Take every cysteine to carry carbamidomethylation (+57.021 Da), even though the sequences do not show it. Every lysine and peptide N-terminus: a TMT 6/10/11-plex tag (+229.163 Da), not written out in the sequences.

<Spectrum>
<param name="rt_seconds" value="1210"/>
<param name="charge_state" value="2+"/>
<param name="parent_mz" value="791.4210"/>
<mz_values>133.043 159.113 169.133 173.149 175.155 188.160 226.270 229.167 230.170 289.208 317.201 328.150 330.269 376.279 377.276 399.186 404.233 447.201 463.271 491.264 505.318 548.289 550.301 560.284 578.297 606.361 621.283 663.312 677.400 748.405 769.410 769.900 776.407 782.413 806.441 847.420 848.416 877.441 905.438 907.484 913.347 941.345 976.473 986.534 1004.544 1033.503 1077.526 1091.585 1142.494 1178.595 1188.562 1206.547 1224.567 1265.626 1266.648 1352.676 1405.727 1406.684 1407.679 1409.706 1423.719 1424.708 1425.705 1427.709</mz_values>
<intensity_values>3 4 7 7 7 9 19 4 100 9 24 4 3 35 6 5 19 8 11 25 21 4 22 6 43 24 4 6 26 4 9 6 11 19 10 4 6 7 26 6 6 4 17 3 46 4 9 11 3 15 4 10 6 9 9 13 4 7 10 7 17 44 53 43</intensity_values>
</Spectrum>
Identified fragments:
| m/z | ion |
|---|---|
| 376.279 | y_1 |
| 505.318 | y_2 |
| 606.361 | y_3 |
| 677.400 | y_4 |
| 806.441 | y_5 |
| 907.484 | y_6 |
| 1004.544 | y_7 |
| 1091.585 | y_8 |
| 1178.595 | y_9 |
| 1265.626 | y_10 |
| 317.201 | b_1 |
| 404.233 | b_2 |
| 491.264 | b_3 |
| 578.297 | b_4 |
| 776.407 | b_6 |
| 905.438 | b_7 |
| 976.473 | b_8 |
| 1077.526 | b_9 |
| 1206.547 | b_10 |
| 986.534 | y_7-H2O |
| 560.284 | b_4-H2O |
| 1188.562 | b_10-H2O |
| 289.208 | a_1 |
| 463.271 | a_3 |
| 550.301 | a_4 |
| 748.405 | a_6 |
| 877.441 | a_7 |
| 782.413 | parent-H2O++ |
| 328.150 | internal PTE |
| 399.186 | internal PTEA |
| 230.170 | whole tag |
Peptide: SSSSPTEATEK
Assignment confidence: 99%
Modifications: only the fixed ones | Elemental formula: C60[13C]8H114N14[15N]2O26 | Monoisotopic mass: 1580.8299 Da | Matched intensity: 63% | Cleavages seen: 10 of 10 | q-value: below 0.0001

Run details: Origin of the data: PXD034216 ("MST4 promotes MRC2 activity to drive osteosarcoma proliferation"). The sample was prepared from Homo sapiens. The sample: strain: SaOS-2; material: osteosarcoma cells; tmt mix: MST4 overexpression and empty vector control, three replicates each. Proteolytic enzyme: trypsin. Instrument: Orbitrap Fusion; fragmentation: HCD.